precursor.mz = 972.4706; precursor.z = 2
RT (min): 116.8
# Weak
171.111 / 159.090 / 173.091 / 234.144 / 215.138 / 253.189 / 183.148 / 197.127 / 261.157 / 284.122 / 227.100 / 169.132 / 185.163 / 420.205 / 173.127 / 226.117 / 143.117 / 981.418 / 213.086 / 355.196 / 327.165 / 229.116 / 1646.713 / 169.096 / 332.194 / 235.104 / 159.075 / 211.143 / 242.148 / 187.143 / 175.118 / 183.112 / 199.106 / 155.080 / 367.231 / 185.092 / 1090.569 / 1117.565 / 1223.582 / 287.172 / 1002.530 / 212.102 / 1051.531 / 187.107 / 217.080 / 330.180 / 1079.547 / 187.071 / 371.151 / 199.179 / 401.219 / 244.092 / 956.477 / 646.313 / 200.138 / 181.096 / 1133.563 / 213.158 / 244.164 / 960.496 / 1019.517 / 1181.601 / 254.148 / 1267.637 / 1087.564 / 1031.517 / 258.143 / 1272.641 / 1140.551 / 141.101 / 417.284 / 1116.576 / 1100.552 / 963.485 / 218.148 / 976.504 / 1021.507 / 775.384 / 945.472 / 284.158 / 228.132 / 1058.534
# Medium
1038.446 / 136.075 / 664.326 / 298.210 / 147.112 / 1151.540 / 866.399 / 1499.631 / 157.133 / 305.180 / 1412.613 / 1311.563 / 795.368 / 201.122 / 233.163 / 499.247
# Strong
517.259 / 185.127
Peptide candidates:
1. IALFSTC(+57.02)IGDAMFPDASK (probable)
Modifications: carbamidomethylation on C7
Molecular formula: C86H134N20O27S2
Share of listed intensity explained: 57%
Bond coverage: 16 of 17
Neutral mass: 1942.927 Da
Residues whose order the peaks leave open: I1-A2
Ion assignments: 143.117 is int(IG-CO), 147.112 is y(1), 157.133 is a(2), 159.075 is int(AS), 171.111 is int(IG), 185.092 is int(PD-CO), 185.127 is b(2), 187.071 is int(DA), 213.086 is int(PD), 233.163 is int(LF-CO), 234.144 is y(2), 244.092 is int(GDA), 261.157 is int(LF), 284.122 is int(PDA), 287.172 is y(3)-H2O, 298.210 is b(3), 305.180 is y(3), 332.194 is int(ALF), 371.151 is int(PDAS), 420.205 is y(4), 499.247 is y(5)-H2O, 517.259 is y(5), 646.313 is y(6)-H2O, 664.326 is y(6), 775.384 is b(7)-H2O, 795.368 is y(7), 866.399 is y(8), 945.472 is b(9)-H2O, 963.485 is b(9), 981.418 is y(9), 1038.446 is y(10), 1151.540 is y(11), 1311.563 is y(12), 1412.613 is y(13), 1499.631 is y(14), 1646.713 is y(15)

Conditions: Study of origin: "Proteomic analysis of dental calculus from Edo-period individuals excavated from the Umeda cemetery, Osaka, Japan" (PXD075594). Sample conditions: organism: Homo sapiens; material: dental calculus (archaeological). The enzyme used for digestion was trypsin. Recorded with HCD fragmentation (instrument: Q Exactive Plus).